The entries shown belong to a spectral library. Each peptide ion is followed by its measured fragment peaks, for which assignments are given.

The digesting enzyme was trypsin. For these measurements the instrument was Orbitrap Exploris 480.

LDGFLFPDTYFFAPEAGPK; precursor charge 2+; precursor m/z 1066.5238
120.081	9.11 imm. F;
136.076	2.96 imm. Y;
177.102	2.85;
213.087	4.76 internal PD;
227.103	4.32 internal PE;
229.119	4.54 b2+;
233.165	3.79 internal FL-CO;
244.165	2.63 y2+;
261.160	4.50 internal FL;
286.140	6.91 b3+;
288.203	3.02;
298.140	2.35 internal APE;
301.188	3.59 y3+;
314.135	4.20 internal PDT;
318.112	5.94;
318.182	5.52 internal GFL;
320.124	19.76 internal DGF;
340.186	2.74;
346.143	2.58;
372.225	7.01 y4+;
376.185	2.59;
387.202	7.05;
388.187	5.44;
405.212	18.04 a4+;
415.198	3.49 b4-H2O+;
422.170	2.40;
433.208	21.50 b4+;
465.249	2.99 internal GFLF;
501.270	4.07 y5+;
507.260	3.49;
518.298	5.25 a5+;
535.254	6.52;
546.290	2.64 b5+;
552.282	5.35;
580.276	5.86;
596.271	2.93;
598.319	55.96 y6+;
648.339	2.78;
665.366	2.65;
669.357	21.53 y7+;
677.325	6.18;
776.396	4.70;
816.423	12.90 y8+;
842.371	7.70;
889.483	4.71;
963.492	17.80 y9+;
1018.524	6.24;
1029.489	2.37;
1126.553	8.23 y10+;
1147.552	2.51;
1149.561	10.97;
1169.982	3.66;
1227.610	14.69 y11+;
1262.649	3.36;
1342.637	3.59 y12+;
1439.684	100.00 y13+;
1486.726	7.47;
1487.740	10.66;
1488.743	19.73;
1586.765	12.46 y14+;
1588.756	4.19;
1603.766	3.35;
1716.772	3.49;
1718.795	7.78
Probability: 0.99

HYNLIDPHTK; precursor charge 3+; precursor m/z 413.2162
110.071	39.26 imm. H;
120.081	5.99;
129.066	5.01;
129.102	15.26 y1-H2O+;
130.086	7.78 y1-NH3+;
136.076	25.17 imm. Y;
136.086	5.53;
143.118	67.53;
147.113	13.75 y1+;
156.077	6.91;
166.061	13.59;
171.113	7.59;
175.119	5.11;
181.108	18.96;
192.077	21.01;
209.103	61.57;
230.150	3.51 y2-H2O+;
235.119	16.11;
235.143	3.34;
237.123	6.53;
239.114	4.36;
248.161	15.00 y2+;
273.135	4.14 a2+;
301.130	9.70 b2+;
314.135	4.70;
333.213	4.60;
361.244	6.32;
367.209	5.79 y3-H2O+;
379.208	3.72;
385.220	11.60 y3+;
397.162	20.97 b3-H2O+;
415.172	19.85 b3+;
431.730	5.05;
432.282	6.45;
462.294	7.40;
464.262	6.12 y4-H2O+;
466.194	3.36;
482.273	39.28 y4+;
484.203	5.52;
491.254	3.59;
500.261	14.86 a4+;
502.213	3.53;
503.261	3.88;
528.256	30.83 b4+;
533.329	13.37;
535.778	4.14;
549.324	5.25;
561.335	4.52;
579.279	4.36;
587.302	3.31;
591.290	3.20;
597.292	9.09;
615.297	4.55;
640.432	6.85;
650.371	10.68;
696.393	14.17;
698.335	3.41;
724.407	3.45;
756.366	3.59 b6+;
765.398	6.12;
823.507	4.22;
826.431	5.73;
844.440	12.51;
862.451	100.00
Probability: 0.99

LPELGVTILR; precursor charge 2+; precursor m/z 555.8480
120.081	2.08;
129.103	1.12;
175.119	5.69 y1+;
183.149	9.88 a2+;
197.129	1.06 internal TI-H2O;
199.108	15.05 internal PE-CO;
211.144	7.86 b2+;
215.139	2.00 internal TI;
227.103	32.30 internal PE;
233.166	1.44;
243.135	1.25 internal EL;
288.203	1.93 y2+;
295.166	1.12;
312.192	1.30 a3+;
322.176	1.59 b3-H2O+;
340.187	20.46 b3+;
353.218	1.31;
397.208	2.14 internal PELG;
401.287	2.99 y3+;
425.275	2.67 a4+;
453.271	1.33 b4+;
468.281	3.00;
496.276	2.51 internal PELGV;
502.335	19.37 y4+;
541.347	1.49;
601.403	10.83 y5+;
658.424	76.46 y6+;
771.508	90.97 y7+;
882.537	7.60 y8-H2O+;
900.551	88.87 y8+;
979.601	9.11 y9-H2O+;
997.604	100.00 y9+;
1092.685	1.57;
1110.686	4.35 parent+
Probability: 0.99

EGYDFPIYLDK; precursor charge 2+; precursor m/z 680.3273
110.071	8.03;
120.081	37.04 imm. F;
129.102	13.02 y1-H2O+;
130.086	5.19 y1-NH3+;
136.076	82.03 imm. Y;
143.118	8.53;
147.113	13.13 y1+;
159.092	4.12;
169.061	8.01 b2-H2O+;
171.113	4.53;
172.072	6.38;
175.119	6.73;
183.149	11.32 internal PI-CO;
187.071	8.32 b2+;
187.144	7.28;
193.097	4.21;
201.123	8.11;
207.113	8.04;
211.144	13.73 internal PI;
217.134	5.11 internal FP-CO;
227.103	4.40;
235.108	22.39;
245.129	5.13 internal FP;
249.160	4.57 internal IY-CO;
260.092	4.39;
262.140	20.48 y2+;
277.119	10.34;
277.155	4.32 internal IY;
279.098	11.64 internal YD;
286.140	12.66;
304.130	14.86;
332.124	17.40 b3-H2O+;
334.176	9.33;
336.118	4.92 internal GYD;
348.156	5.55;
360.156	4.51 internal DFP;
375.225	16.44 y3+;
392.145	4.90;
401.145	13.05;
447.151	28.91 b4-H2O+;
487.293	5.91 internal PIYL;
538.287	43.90 y4+;
602.319	16.50 internal PIYLD;
634.360	4.49;
636.302	4.35;
641.335	5.30;
651.372	9.70 y5+;
697.334	4.29;
715.409	5.17;
747.408	27.05;
748.424	100.00 y6+;
754.422	4.99;
773.458	4.13;
802.466	5.28;
847.473	7.27;
895.492	30.88 y7+;
954.472	5.15;
970.491	10.61;
1010.515	23.25 y8+;
1044.551	4.37;
1061.438	7.19;
1083.579	6.98;
1174.521	5.04;
1309.675	12.12
Probability: 0.99

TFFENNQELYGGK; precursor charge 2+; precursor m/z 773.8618
110.071	12.31;
120.081	36.46 imm. F;
129.102	12.47 y1-H2O+;
136.076	17.51 imm. Y;
147.113	8.99 y1+;
159.092	4.89;
175.119	5.76;
185.165	100.00;
213.160	29.71;
215.139	7.18;
221.129	46.84 a2+;
243.134	7.05;
245.077	6.30;
248.161	7.02;
249.124	24.44 b2+;
259.164	5.35;
261.156	15.54 y3+;
277.119	6.22;
316.114	6.62;
339.130	7.41;
357.142	7.01;
410.167	6.49;
411.224	7.25;
414.162	4.65;
424.219	19.54 y4+;
428.177	5.78;
451.193	11.15;
525.193	7.41;
537.302	8.93 y5+;
540.265	8.60;
543.205	10.47;
561.216	4.87;
562.221	7.09;
587.263	4.47;
614.258	8.99;
666.346	8.95 y6+;
672.245	7.30;
677.327	6.02;
678.325	9.52;
689.320	5.59;
715.304	6.86;
755.319	4.42;
764.356	6.22;
788.394	6.23;
794.405	5.98 y7+;
844.405	8.01;
861.409	37.31;
862.412	89.72;
908.446	9.56 y8+;
971.457	6.12;
972.450	12.83;
973.448	31.05;
990.475	6.40;
1005.467	5.39 y9-NH3+;
1022.491	21.01 y9+;
1134.519	7.52;
1151.531	17.37 y10+;
1153.533	33.89;
1282.596	8.34;
1298.597	17.92 y11+;
1300.603	52.09;
1413.691	5.35;
1414.691	16.82;
1544.744	4.76
Probability: 0.99